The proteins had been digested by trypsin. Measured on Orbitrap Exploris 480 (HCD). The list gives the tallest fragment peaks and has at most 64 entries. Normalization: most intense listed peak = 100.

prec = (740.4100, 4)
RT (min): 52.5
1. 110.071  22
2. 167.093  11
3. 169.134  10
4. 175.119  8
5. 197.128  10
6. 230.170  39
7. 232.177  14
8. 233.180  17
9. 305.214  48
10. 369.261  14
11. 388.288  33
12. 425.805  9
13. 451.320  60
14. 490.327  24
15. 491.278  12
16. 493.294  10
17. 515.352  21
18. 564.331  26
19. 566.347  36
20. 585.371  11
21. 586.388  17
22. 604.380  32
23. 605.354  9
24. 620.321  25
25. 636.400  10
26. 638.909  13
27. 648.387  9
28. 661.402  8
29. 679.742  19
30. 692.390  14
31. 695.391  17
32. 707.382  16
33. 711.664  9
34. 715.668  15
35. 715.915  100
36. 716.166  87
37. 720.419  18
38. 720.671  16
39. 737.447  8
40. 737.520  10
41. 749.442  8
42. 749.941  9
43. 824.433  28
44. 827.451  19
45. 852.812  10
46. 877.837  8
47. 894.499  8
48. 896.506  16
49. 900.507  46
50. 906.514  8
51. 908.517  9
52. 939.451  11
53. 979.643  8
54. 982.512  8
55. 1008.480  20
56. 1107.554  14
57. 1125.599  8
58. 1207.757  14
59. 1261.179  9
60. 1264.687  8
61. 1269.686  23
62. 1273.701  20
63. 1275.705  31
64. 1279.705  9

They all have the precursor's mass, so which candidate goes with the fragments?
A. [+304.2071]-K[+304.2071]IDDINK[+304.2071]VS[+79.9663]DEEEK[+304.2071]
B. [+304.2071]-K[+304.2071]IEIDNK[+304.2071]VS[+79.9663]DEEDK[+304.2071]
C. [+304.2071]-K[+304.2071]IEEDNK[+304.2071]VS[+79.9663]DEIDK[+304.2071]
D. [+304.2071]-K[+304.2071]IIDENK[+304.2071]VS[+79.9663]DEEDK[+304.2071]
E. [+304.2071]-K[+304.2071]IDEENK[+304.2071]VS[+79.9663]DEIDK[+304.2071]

Answer B: [+304.2071]-K[+304.2071]IEIDNK[+304.2071]VS[+79.9663]DEEDK[+304.2071].

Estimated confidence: 99%
Peak labels: 305.214 cleaved tag | 369.261 b(1)^2+ | 425.805 b(2)^2+ | 451.320 y(1) | 490.327 b(3)^2+ | 566.347 y(2) | 585.371 b(7)^3+ | 604.380 b(5)^2+ | 661.402 b(6)^2+ | 695.391 y(3) | 715.915 parent-H3PO4^4+ | 716.166 parent-H3PO4^4+ isotope | 737.520 b(1) | 824.433 y(4) | 827.451 y(9)-H3PO4^2+ | 939.451 y(5) | 979.643 b(3) | 1008.480 y(6)-H3PO4 | 1107.554 y(7)-H3PO4 | 1207.757 b(5)